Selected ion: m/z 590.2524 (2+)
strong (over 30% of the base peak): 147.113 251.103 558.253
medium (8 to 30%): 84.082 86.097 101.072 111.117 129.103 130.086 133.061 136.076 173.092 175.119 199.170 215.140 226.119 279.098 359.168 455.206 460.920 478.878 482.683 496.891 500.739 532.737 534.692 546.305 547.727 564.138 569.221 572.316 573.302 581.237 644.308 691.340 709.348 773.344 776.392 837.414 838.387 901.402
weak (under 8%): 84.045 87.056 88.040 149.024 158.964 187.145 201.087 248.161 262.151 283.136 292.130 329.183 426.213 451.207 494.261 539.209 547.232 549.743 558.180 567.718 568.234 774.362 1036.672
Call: DYQELM[+15.9949]NTK plus a sodium ion in place of a proton (+21.982 Da), site not determined
Posterior probability: 90%
From protein: Keratin, type II cytoskeletal 1 (KRT1, P04264)
Location: 464-472
Protein's organism: Homo sapiens
Observed mass: 1178.490 Da
Ions assigned:
precursor-CH4SO^2+ 558.253
a_2 251.103
y_1 147.113
imm L/I 86.097
imm K-NH3 84.082
y_1-H2O 129.103
imm Q 101.072
y_8-CH4SO^2+ 500.739
y_8^2+ 532.737
imm Y 136.076
y_6 773.344
precursor-H2O^2+ 581.237
y_1-NH3 130.086
b_2 279.098
y_6-CH4SO 709.348
y_7 901.402
imm N 87.056
y_2 248.161
y_7^2+ 451.207
b_4 558.180
a_1 88.040
imm Q-NH3 84.045

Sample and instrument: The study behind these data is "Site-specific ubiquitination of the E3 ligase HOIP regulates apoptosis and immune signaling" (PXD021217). The origin of the sample is Homo sapiens. Enzyme: trypsin. The instrument in this experiment was Q Exactive; ions were fragmented by HCD.